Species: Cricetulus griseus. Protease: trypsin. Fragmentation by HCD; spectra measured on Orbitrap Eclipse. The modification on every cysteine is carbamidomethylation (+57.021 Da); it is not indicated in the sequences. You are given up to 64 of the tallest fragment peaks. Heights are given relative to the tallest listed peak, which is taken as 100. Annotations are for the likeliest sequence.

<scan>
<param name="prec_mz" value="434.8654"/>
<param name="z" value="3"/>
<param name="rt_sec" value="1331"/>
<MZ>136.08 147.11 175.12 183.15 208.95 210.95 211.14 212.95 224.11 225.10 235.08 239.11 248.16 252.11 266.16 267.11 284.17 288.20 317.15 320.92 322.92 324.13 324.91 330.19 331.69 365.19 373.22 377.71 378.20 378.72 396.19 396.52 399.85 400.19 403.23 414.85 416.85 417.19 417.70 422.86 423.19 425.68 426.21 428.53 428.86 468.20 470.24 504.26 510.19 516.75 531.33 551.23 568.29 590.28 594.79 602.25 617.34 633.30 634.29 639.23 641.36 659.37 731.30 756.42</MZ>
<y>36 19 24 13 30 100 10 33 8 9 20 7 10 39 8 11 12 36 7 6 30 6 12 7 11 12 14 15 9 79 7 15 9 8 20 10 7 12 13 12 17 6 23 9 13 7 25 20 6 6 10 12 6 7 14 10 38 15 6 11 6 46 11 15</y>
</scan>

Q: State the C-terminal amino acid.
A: That is lysine (K).

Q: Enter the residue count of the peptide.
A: Number of residues: 11.

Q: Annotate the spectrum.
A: 147.11 = y(1) | 284.17 = y(2) | 470.24 = y(4) | 633.30 = y(5) | 317.15 = y(5)++ | 225.10 = b(2) | 468.20 = b(4) | 266.16 = y(2)-H2O | 396.19 = y(3)-NH3 | 551.23 = b(5)-H2O | 428.86 = precursor-H2O+++ | 136.08 = Y immonium

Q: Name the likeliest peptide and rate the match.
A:
#1 HSWGTTYGEHK: 0.99

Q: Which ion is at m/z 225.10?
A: m/z: 225.10 | Ion: b(2) | Description: the first 2 residues (HS), charge 1+

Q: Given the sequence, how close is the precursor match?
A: A theoretical m/z of 434.8669 puts the error at -3.5 ppm.